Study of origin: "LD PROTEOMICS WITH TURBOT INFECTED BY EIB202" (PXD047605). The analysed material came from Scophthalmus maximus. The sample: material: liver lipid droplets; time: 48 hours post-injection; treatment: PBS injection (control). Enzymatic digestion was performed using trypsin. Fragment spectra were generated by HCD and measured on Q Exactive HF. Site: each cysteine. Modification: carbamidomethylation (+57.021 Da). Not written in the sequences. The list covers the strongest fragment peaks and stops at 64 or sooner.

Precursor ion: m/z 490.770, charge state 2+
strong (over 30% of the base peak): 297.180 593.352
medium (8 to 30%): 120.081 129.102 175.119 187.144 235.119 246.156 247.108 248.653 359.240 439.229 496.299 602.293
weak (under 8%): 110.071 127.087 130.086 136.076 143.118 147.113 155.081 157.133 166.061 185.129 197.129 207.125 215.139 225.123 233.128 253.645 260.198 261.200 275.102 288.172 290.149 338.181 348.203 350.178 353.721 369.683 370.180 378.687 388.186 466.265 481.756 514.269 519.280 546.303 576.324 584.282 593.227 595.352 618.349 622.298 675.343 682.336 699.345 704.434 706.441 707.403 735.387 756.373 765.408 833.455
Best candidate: [Gln->pyro-Glu]-QYLPHLAR
Est. probability: 99%
Next best: none found
Modifications: cyclisation to pyroglutamate on the N-terminus | Formula: C46H69N13O11 | Explained intensity: 70% | Cleavages seen: 6 of 7 | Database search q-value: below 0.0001 | Neutral mass: 979.525 Da | Order taken from the database: Q1-Y2
Matched peaks: 175.119 -> y1+ +R, 246.156 -> y2+ +A, 359.240 -> y3+ +L, 496.299 -> y4+ +H, 248.653 -> y4++, 593.352 -> y5+ +P, 297.180 -> y5++, 706.441 -> y6+ +L, 353.721 -> y6++, 275.102 -> b2+ +[Gln->pyro-Glu]-QY, 388.186 -> b3+ +L, 622.298 -> b5+ +PH, 735.387 -> b6+ +L, 576.324 -> y5-NH3+, 370.180 -> b3-H2O+, 247.108 -> a2+, 157.133 -> internal LA-CO, 185.129 -> internal LA, 207.125 -> internal PH-CO, 235.119 -> internal PH, 348.203 -> internal LPH, 110.071 -> immonium H, 136.076 -> immonium Y